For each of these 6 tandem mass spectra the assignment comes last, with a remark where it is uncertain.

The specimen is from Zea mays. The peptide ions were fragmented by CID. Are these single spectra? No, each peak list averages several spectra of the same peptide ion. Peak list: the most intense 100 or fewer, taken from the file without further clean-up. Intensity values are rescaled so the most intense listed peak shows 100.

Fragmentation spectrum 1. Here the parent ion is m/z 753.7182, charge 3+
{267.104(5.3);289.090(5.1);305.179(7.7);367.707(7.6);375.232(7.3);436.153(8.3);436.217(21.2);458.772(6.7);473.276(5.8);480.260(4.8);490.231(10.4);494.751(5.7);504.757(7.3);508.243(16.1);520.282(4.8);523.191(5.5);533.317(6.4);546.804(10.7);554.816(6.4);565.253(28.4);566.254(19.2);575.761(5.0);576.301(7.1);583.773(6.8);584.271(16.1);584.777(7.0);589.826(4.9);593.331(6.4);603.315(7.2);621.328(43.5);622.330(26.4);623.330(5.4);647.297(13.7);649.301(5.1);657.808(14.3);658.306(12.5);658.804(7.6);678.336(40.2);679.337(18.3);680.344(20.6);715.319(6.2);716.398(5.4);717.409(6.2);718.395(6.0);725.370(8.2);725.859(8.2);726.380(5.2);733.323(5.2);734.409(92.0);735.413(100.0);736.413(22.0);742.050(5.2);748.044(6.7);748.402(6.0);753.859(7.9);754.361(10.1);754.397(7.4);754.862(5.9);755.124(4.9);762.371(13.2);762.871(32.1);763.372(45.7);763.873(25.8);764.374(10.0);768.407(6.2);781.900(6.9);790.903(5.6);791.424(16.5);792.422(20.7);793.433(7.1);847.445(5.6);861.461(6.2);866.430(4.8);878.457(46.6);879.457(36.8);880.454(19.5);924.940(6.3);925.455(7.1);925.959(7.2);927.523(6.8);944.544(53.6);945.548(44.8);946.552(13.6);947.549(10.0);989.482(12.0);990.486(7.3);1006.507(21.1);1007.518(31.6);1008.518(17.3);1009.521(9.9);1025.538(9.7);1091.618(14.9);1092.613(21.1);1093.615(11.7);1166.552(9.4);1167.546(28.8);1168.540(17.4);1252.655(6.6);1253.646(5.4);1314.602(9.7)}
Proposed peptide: EHLQ(+0.98)LLPLFC(+57.02)Q(+0.98)SLLEMGTK - 0.99
Assignments: b2 = 267.10, y3 = 305.18, y4 = 436.22, b8^2+ = 473.28, b9^2+ = 546.80, y5 = 565.25, y5 M+1 = 566.25, y10-NH3^2+ = 575.76, y10^2+ = 584.27, y10^2+ M+1 = 584.78, y11-NH3^2+ = 649.30, y11^2+ = 657.81, y11^2+ M+1 = 658.31, y11^2+ M+2 = 658.80, y6 = 678.34, y6 M+1 = 679.34, b6-H2O = 717.41, b6-NH3 = 718.40, b12-H2O^2+ = 725.86, b6 = 735.41, b6 M+1 = 736.41, parent-NH3^3+ = 748.04, y13^2+ = 762.87, y13^2+ M+1 = 763.37, y13^2+ M+2 = 763.87, y13^2+ M+3 = 764.37, y7 = 791.42, y8-NH3 = 861.46, y8 = 878.46, y8 M+1 = 879.46, y8 M+2 = 880.45, b8-H2O = 927.52, y9-H2O = 989.48, y9-H2O M+1 = 990.49, b17^2+ = 1006.51, y9 = 1007.52, y9 M+1 = 1008.52, y9 M+2 = 1009.52, b9 = 1092.61, b9 M+1 = 1093.62, y10 = 1167.55, y10 M+1 = 1168.54, b10 = 1252.66, b10 M+1 = 1253.65, y11 = 1314.60

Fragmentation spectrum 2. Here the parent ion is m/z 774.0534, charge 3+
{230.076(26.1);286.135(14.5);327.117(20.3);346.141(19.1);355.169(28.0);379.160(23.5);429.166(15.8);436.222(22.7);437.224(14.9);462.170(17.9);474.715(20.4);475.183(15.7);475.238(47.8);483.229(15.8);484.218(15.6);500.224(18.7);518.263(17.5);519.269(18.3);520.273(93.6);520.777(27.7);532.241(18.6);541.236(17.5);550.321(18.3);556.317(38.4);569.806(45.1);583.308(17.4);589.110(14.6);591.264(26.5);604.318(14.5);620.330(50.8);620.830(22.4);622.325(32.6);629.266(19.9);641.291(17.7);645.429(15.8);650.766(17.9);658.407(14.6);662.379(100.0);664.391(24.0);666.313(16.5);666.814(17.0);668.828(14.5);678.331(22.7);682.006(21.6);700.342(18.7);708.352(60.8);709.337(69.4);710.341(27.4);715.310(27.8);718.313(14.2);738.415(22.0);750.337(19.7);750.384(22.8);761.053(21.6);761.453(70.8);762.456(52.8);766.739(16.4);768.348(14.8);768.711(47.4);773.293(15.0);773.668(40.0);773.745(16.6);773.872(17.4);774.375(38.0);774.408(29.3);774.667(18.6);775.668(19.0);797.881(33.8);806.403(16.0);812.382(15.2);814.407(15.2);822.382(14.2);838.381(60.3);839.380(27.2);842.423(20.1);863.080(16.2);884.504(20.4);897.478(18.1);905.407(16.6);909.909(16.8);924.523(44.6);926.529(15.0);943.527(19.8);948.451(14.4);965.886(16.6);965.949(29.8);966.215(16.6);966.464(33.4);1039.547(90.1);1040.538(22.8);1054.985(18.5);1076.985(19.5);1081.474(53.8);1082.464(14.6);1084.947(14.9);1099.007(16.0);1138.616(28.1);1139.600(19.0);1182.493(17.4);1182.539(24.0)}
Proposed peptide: GAHGIIIVYDVTDQESFNN(+0.98)VK - 0.70; else GAHGIIIVYDVTDQESFN(+0.98)NVK - 0.30
Assignments for the leading candidate: internal NN(+0.98) = 230.08, y6^2+ = 355.17, b5 = 436.22, y8-H2O^2+ = 474.72, y4 = 475.24, b10^2+ = 520.27, b10^2+ M+1 = 520.78, y9-H2O^2+ = 532.24, y9^2+ = 541.24, b11^2+ = 569.81, b12^2+ = 620.33, b12^2+ M+1 = 620.83, y5 = 622.33, y11^2+ = 641.29, b7 = 662.38, b13-H2O^2+ = 668.83, y6 = 709.34, y6 M+1 = 710.34, b8 = 761.45, b8 M+1 = 762.46, parent-NH3^3+ = 768.35, b15-NH3^2+ = 797.88, b15^2+ = 806.40, y7 = 838.38, y7 M+1 = 839.38, b9 = 924.52, y8-H2O = 948.45, y8 = 966.46, b10 = 1039.55, b10 M+1 = 1040.54, y9 = 1081.47, y9 M+1 = 1082.46, b11 = 1138.62, y10 = 1182.54

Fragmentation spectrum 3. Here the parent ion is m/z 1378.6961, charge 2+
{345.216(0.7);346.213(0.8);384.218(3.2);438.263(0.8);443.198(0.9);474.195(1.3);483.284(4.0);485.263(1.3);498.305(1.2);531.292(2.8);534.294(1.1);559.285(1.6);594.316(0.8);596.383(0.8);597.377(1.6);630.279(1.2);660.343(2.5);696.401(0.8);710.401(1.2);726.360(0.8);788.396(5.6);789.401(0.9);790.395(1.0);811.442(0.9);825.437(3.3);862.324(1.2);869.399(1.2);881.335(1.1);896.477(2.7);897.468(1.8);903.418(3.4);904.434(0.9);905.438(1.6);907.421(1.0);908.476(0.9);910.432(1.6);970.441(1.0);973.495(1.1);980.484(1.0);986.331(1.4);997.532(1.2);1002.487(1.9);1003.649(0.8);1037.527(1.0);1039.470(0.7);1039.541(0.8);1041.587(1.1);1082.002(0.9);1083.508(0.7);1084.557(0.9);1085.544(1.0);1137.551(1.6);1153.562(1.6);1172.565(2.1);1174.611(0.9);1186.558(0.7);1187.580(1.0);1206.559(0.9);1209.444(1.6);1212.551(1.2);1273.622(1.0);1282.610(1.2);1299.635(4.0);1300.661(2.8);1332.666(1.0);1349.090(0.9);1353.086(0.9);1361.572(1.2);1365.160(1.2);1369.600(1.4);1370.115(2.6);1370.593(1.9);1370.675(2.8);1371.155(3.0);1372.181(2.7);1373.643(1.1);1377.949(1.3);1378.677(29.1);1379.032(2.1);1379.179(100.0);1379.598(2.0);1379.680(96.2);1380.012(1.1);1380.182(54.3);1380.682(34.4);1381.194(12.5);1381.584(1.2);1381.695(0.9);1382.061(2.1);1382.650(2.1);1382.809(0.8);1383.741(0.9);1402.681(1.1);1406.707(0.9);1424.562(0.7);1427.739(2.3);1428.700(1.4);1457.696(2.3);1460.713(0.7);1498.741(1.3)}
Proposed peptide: GGVGLVLNDATSSSAQPSLVDGAEWAVR - 0.99
Assignments: y3 = 345.22, b5 = 384.22, b6 = 483.28, y4 = 531.29, b7 = 596.38, y5 = 660.34, b8 = 710.40, y7 = 788.40, y7 M+1 = 789.40, y7 M+2 = 790.40, b9 = 825.44, b10 = 896.48, b10 M+1 = 897.47, y8 = 903.42, y8 M+1 = 904.43, b11-NH3 = 980.48, b11 = 997.53, y9 = 1002.49, b12 = 1084.56, b12 M+1 = 1085.54, y22^2+ = 1137.55, b13-H2O = 1153.56, y12-NH3 = 1282.61, y12 = 1299.64, parent^2+ = 1378.68, y13 = 1427.74, b16 = 1457.70, y14 = 1498.74

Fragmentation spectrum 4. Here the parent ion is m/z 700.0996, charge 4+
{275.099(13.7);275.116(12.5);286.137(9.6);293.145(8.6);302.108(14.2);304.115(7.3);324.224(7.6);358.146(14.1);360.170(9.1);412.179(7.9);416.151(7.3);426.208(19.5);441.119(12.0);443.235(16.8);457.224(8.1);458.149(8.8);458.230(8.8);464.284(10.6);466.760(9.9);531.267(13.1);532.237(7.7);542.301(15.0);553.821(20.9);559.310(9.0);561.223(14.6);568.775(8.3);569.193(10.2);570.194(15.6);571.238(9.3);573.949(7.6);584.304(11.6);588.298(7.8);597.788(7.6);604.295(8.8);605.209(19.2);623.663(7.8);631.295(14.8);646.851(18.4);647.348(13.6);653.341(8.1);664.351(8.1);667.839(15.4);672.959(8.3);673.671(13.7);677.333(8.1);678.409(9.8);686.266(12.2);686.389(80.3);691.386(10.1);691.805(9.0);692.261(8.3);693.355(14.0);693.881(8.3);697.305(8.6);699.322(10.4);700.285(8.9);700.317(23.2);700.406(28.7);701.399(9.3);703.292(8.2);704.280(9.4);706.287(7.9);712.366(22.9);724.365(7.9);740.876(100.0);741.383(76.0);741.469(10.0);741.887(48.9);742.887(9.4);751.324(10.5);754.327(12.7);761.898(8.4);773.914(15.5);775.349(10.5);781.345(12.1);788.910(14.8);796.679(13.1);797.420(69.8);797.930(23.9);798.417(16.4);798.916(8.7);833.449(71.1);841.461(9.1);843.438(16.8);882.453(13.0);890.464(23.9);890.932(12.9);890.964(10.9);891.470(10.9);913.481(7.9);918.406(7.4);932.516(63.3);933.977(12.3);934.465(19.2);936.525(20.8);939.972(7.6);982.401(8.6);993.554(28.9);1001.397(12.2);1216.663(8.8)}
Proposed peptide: DWSTDVNLSWLGMGELGHVHVGFLK - 0.99
Assignments: b2 = 302.11, internal STD = 304.12, y4 = 464.28, y10^2+ = 553.82, b5 = 605.21, y12^2+ = 646.85, y12^2+ M+1 = 647.35, b6-H2O = 686.27, b6 = 704.28, y13^2+ = 712.37, y14^2+ = 740.88, y14^2+ M+1 = 741.38, y14^2+ M+2 = 741.89, y15-NH3^2+ = 788.91, y15^2+ = 797.42, y15^2+ M+1 = 797.93, y16^2+ = 890.46, y16^2+ M+1 = 890.96, y16^2+ M+2 = 891.47, y17^2+ = 933.98, y17^2+ M+1 = 934.47, y8 = 936.53, y9 = 993.55, b9-NH3 = 1001.40

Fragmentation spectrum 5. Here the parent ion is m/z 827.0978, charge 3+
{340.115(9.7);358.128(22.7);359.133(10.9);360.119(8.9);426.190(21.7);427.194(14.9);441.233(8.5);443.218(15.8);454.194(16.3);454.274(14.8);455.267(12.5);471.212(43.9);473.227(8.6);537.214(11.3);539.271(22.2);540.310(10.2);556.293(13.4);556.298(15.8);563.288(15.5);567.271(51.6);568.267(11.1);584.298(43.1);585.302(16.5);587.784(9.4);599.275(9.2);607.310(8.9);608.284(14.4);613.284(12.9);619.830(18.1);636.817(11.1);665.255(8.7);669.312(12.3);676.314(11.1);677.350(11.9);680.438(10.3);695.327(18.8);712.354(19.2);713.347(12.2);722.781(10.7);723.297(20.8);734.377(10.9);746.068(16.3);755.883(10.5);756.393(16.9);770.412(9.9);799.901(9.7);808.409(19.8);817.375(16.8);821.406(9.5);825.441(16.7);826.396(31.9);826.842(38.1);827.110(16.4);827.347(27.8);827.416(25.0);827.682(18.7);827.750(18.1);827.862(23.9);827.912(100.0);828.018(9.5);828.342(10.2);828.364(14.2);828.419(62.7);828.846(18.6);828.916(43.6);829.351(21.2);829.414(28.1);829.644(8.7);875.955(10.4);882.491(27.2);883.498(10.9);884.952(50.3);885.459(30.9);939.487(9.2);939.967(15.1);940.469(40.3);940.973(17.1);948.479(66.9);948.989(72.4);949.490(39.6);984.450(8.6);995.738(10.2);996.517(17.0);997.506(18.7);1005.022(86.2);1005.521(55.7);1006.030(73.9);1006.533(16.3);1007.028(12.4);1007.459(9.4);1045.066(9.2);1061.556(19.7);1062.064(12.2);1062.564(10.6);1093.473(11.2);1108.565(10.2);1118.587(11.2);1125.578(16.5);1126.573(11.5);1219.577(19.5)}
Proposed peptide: GDANIIQIGSGTNIQDN(+0.98)SLIHVAK - 0.98
Assignments: b4-H2O = 340.12, b4 = 358.13, b4 M+1 = 359.13, a5 = 443.22, b5-NH3 = 454.19, y4 = 454.27, b5 = 471.21, a6 = 556.30, y10^2+ = 563.29, b6-NH3 = 567.27, b6-NH3 M+1 = 568.27, b6 = 584.30, b6 M+1 = 585.30, y11^2+ = 619.83, y6 = 680.44, b7-NH3 = 695.33, b7 = 712.35, b7 M+1 = 713.35, y21^3+ = 746.07, y14^2+ = 755.88, y14^2+ M+1 = 756.39, b8-NH3 = 808.41, parent-NH3^3+ = 821.41, b8 = 825.44, y17-NH3^2+ = 875.96, y18-H2O^2+ = 939.49, y18-NH3^2+ = 939.97, y18^2+ = 948.48, y18^2+ M+1 = 948.99, y18^2+ M+2 = 949.49, y19-NH3^2+ = 996.52, y9 = 997.51, y19^2+ = 1005.02, y19^2+ M+1 = 1005.52, y19^2+ M+2 = 1006.03, y19^2+ M+3 = 1006.53, y20^2+ = 1061.56, y20^2+ M+1 = 1062.06, y20^2+ M+2 = 1062.56, y10-NH3 = 1108.57, y21^2+ = 1118.59, y10 = 1125.58, y10 M+1 = 1126.57

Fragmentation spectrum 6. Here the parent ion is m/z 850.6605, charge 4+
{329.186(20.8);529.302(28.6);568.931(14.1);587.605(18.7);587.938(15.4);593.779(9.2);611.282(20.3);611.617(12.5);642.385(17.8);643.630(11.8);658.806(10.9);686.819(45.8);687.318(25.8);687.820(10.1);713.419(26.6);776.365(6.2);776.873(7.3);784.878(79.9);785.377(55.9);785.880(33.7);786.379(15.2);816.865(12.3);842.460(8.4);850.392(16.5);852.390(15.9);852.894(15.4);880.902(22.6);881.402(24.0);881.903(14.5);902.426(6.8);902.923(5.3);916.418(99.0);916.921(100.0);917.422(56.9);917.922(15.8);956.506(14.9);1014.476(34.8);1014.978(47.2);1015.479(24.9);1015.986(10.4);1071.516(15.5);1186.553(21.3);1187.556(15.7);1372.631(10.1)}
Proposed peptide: FRPSSSHDTTVTTTNAGAPVWN(+0.98)DNEALTVGPR - 0.90
Assignments: y3 = 329.19, y5 = 529.30, b17^3+ = 587.61, b17^3+ M+1 = 587.94, y11^2+ = 593.78, b18^3+ = 611.28, b18^3+ M+1 = 611.62, y6 = 642.39, b19^3+ = 643.63, b12^2+ = 658.81, y12^2+ = 686.82, y12^2+ M+1 = 687.32, y12^2+ M+2 = 687.82, y7 = 713.42, y14-NH3^2+ = 776.37, y14-NH3^2+ M+1 = 776.87, y14^2+ = 784.88, y14^2+ M+1 = 785.38, y14^2+ M+2 = 785.88, y14^2+ M+3 = 786.38, b15^2+ = 816.87, y8 = 842.46, b16^2+ = 852.39, b16^2+ M+1 = 852.89, b17^2+ = 880.90, b17^2+ M+1 = 881.40, b17^2+ M+2 = 881.90, b18^2+ = 916.42, b18^2+ M+1 = 916.92, b18^2+ M+2 = 917.42, b18^2+ M+3 = 917.92, y9 = 956.51, b20^2+ = 1014.48, b20^2+ M+1 = 1014.98, b20^2+ M+2 = 1015.48, b20^2+ M+3 = 1015.99, y11 = 1186.55, y11 M+1 = 1187.56, y12 = 1372.63